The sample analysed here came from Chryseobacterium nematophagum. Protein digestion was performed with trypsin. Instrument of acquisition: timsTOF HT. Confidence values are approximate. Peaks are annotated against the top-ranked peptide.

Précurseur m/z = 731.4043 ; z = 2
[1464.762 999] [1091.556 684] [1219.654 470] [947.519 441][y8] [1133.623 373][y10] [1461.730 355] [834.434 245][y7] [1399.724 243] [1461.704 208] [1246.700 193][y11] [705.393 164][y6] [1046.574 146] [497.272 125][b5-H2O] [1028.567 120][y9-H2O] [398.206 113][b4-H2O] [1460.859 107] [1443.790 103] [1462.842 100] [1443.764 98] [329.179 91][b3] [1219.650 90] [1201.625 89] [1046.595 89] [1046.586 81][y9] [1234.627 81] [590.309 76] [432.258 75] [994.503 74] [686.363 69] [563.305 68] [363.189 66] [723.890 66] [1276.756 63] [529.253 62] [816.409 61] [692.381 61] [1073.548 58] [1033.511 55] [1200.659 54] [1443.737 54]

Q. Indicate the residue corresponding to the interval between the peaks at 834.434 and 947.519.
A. Gap: 113.085 | Match: leucine or isoleucine (L/I) | Residue mass: 113.084

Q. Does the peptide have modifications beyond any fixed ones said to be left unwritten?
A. Yes - deamidation on N13.

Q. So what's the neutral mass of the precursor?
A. Neutral mass = 2 × (m/z − 1.00728) = 1460.794 Da.

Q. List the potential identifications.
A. TNISVIESSIKRN[Deamidated], 90%